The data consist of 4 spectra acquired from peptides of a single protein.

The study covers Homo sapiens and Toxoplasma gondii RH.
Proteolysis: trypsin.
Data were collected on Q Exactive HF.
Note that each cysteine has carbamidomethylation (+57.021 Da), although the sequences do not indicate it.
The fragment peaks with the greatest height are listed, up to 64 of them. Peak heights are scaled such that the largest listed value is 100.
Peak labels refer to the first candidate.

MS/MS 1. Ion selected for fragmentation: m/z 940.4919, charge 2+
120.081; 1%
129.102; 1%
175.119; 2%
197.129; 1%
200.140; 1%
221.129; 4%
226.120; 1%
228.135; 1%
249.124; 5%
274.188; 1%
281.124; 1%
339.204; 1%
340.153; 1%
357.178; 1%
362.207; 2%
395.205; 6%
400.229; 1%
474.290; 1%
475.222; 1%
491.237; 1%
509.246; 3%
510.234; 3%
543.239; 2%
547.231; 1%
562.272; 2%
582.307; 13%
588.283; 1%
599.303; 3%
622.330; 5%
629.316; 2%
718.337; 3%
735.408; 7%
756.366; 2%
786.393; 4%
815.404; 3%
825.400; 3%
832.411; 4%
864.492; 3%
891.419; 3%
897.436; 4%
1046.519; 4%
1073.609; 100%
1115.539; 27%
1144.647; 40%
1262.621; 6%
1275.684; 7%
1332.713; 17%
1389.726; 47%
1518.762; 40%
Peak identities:
175.119,y1
395.205,y3
509.246,y4
622.330,y5
735.408,y6
1073.609,y9
1144.647,y10
1275.684,y11
1332.713,y12
1389.726,y13
1518.762,y14
249.124,b2
362.207,b3
491.237,y4-H2O
221.129,a2
200.140,internal-IN-CO
226.120,internal-PQ
228.135,internal-IN
339.204,internal-PQI
357.178,internal-IEGG
120.081,immonium F
Rank 1: TFIEGGMAPQILINGYR (confidence 0.99)

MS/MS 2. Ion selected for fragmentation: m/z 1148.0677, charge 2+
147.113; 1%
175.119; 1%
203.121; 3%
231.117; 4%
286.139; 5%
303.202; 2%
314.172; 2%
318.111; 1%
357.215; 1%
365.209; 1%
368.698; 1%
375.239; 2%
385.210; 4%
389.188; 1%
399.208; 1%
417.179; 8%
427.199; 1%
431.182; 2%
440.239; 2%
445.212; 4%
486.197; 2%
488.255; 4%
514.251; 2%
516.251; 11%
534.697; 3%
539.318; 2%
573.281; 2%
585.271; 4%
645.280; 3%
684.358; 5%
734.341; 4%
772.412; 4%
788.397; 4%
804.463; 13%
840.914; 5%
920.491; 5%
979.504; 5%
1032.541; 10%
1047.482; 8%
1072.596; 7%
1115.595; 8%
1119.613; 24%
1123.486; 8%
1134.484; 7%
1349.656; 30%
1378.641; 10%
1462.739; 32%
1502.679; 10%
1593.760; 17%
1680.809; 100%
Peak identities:
147.113,y1
303.202,y3
804.463,y7
1119.613,y10
1349.656,y12
1462.739,y13
1593.760,y14
1680.809,y15
840.914,y15 2+
231.117,b2
445.212,b4
516.251,b5
788.397,y14-H2O 2+
427.199,b4-H2O
203.121,a2
488.255,a5
286.139,internal-VDA
314.172,internal-VVD
357.215,internal-LDK
385.210,internal-VVDA
389.188,internal-KEM
Rank 1: MVVDAVSMLDDSLDKEMIGVK (confidence 0.99)

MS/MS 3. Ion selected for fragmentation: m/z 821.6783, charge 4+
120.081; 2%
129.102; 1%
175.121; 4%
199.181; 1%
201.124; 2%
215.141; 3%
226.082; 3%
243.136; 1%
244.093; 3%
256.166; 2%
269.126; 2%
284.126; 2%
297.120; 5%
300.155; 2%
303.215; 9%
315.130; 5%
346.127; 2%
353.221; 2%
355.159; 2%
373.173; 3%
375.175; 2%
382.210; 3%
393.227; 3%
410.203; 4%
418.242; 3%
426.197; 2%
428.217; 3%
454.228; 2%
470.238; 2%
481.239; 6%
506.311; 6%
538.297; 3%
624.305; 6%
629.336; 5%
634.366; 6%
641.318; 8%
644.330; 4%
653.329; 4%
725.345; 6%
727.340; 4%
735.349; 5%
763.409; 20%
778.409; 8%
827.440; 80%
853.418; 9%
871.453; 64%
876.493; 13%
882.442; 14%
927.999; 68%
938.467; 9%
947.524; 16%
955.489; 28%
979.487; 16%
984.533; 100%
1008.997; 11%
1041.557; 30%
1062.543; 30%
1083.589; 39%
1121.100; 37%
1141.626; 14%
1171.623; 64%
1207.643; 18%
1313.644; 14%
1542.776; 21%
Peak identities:
175.121,y1
303.215,y2
418.242,y3
629.336,y5
827.440,y7
955.489,y8
1083.589,y9
871.453,y15 2+
927.999,y16 2+
984.533,y17 2+
1121.100,y19 2+
1171.623,y20 2+
244.093,b2
315.130,b3
428.217,b4
641.318,b7
1542.776,b15
938.467,y8-NH3
226.082,b2-H2O
297.120,b3-H2O
410.203,b4-H2O
481.239,b5-H2O
624.305,b7-NH3
725.345,b8-NH3
853.418,b9-H2O
201.124,internal-LS
215.141,internal-TI
256.166,internal-ALA
346.127,internal-DET
373.173,internal-AATE
653.329,internal-PTPNDK
Rank 1: ENALAAATEATCILLSIDETIKQPTPNDKR (confidence 0.99)
Likely interfering peptide: ELGVLMLHGFTAEDALEQLFAR [z=3] - b2 243.136, b3 300.155, y3 393.227, y4 506.311, y5 634.366, y6 763.409, y7 876.493

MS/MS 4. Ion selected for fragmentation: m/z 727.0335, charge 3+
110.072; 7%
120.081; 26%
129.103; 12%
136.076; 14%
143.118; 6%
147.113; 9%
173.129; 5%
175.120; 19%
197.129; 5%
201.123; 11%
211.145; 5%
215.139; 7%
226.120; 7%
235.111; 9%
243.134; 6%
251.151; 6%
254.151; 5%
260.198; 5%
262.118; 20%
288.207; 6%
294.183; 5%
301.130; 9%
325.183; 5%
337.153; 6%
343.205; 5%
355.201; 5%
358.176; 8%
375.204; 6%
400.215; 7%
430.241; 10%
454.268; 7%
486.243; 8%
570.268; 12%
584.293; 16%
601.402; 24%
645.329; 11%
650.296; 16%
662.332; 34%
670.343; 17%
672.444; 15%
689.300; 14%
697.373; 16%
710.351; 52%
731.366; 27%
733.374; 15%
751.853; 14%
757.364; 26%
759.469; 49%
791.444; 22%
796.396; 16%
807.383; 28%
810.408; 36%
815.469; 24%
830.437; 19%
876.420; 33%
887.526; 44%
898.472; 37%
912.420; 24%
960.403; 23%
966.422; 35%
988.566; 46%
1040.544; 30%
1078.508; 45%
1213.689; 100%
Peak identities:
175.120,y1
288.207,y2
601.402,y5
672.444,y6
759.469,y7
887.526,y8
988.566,y9
1213.689,y11
262.118,b2
375.204,b3
358.176,b3-NH3
110.072,immonium H
120.081,immonium F
Rank 1: FNLFM(ox)HCPQTQSATIVLR (confidence 0.99)

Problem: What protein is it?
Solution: T-complex protein 1 subunit eta (BN1205_054440, A0A125YFZ4, Toxoplasma gondii).

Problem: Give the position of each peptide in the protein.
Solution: TFIEGGMAPQILINGYR (112-128), MVVDAVSMLDDSLDKEMIGVK (180-200), FNLFMHCPQTQSATIVLR (360-377), ENALAAATEATCILLSIDETIKQPTPNDKR (505-534).

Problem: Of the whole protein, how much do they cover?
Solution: 86 of its 546 residues (16%).